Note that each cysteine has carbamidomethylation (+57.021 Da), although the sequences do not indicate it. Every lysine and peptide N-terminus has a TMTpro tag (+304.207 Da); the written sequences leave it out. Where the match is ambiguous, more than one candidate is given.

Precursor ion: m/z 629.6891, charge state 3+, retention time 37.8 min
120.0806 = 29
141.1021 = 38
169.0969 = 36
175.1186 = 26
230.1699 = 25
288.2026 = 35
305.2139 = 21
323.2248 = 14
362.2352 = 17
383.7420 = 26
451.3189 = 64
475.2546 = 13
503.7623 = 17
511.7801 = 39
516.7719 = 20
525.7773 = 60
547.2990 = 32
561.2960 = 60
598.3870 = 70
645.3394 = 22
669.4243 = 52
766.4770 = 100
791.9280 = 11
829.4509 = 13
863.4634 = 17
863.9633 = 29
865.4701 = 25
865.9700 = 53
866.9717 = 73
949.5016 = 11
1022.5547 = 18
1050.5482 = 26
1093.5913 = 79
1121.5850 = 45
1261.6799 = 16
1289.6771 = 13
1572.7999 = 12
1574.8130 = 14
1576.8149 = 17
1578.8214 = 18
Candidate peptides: {"RSESQGTAPAFK": 0.99}
Mods: only the fixed ones
Chemical formula: C70[13C]14H137N19[15N]4O25
Calculated monoisotopic mass: 1886.0507 Da
Precursor error: -2.8 ppm
Backbone bonds with an ion: 6 of 11
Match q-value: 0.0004
Taxon: Homo sapiens
Measured neutral mass: 1886.045 Da
Stretches of unproven order: R1-G6
Ions assigned: {"766.4770": "y4", "1093.5913": "a8", "598.3870": "y2", "451.3189": "y1", "525.7773": "b7^2", "561.2960": "b8^2", "669.4243": "y3", "1121.5850": "b8", "141.1021": "int AP-28", "169.0969": "int AP", "120.0806": "imm F", "383.7420": "y4^2", "1050.5482": "b7", "645.3394": "b10^2", "305.2139": "cleaved tag", "516.7719": "b7-18^2", "1022.5547": "a7", "1261.6799": "a10", "475.2546": "b6^2", "1289.6771": "b10", "949.5016": "b6"}

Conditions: The sample was prepared from Homo sapiens. The peptides result from digestion with trypsin. The peptide ions were fragmented by HCD; the mass spectrometer was Orbitrap Exploris 480.